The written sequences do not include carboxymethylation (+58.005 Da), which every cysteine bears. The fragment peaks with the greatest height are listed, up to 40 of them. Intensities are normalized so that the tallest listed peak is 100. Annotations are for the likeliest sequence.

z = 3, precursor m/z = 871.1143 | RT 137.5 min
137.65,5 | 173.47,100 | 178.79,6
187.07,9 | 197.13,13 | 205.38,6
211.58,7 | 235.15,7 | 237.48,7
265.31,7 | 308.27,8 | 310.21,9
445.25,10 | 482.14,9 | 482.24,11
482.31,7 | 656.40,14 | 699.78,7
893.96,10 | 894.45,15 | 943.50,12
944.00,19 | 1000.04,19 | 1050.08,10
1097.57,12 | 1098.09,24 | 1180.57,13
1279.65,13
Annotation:
y6 656.40
y17++ 893.96
y18++ 943.50
y19++ 1000.04
y21++ 1098.09
b2 187.07
internal-PVI 310.21
y18++ isotope 944.00
Rank 1: GEETPVIVGSALCALEGRDPELGLK
Match probability: 90%
Other contenders: none found
Theoretical neutral mass: 2610.3211 Da
Precursor mass error: -0.0 ppm
Explained intensity: 30%
Cleavages seen: 6 of 24
Protein's organism: Homo sapiens
Neutral mass: 2610.321 Da
Order not fixed by the main ion series: G1-E2, E3-T4, P5-V6, G9-D19, P20-K25

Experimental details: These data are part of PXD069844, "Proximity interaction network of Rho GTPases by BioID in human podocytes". This one is from Homo sapiens. Proteins were cut into peptides with trypsin. The mass spectrometer was Orbitrap Fusion.